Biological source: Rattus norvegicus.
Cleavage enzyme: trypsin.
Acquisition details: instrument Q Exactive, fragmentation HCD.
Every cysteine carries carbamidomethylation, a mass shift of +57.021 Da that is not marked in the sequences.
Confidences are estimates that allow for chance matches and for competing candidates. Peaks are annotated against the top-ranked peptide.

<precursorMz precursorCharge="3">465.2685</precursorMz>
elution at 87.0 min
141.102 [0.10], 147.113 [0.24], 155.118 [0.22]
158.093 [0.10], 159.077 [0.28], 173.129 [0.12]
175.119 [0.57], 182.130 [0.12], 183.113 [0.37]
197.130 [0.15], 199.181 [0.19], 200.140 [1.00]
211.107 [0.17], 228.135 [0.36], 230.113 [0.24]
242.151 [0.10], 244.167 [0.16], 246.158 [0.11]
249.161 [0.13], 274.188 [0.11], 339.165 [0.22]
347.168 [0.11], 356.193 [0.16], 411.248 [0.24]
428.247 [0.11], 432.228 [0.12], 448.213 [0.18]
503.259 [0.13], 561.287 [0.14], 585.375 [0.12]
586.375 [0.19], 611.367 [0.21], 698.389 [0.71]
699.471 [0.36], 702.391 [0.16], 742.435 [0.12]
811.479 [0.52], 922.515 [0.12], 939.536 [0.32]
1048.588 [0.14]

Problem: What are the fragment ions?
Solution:
175.12,y1 +R
274.19,y2 +V
411.25,y3 +H
611.37,y5 +SI
698.39,y6 +S
811.48,y7 +I
939.54,y8 +Q
228.14,b2 +NL
356.19,b3 +Q
158.09,y1-NH3
922.52,y8-NH3
211.11,b2-NH3
339.17,b3-NH3
200.14,a2
242.15,LQ internal

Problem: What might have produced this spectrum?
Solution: NLQVQISSIHVR, 99%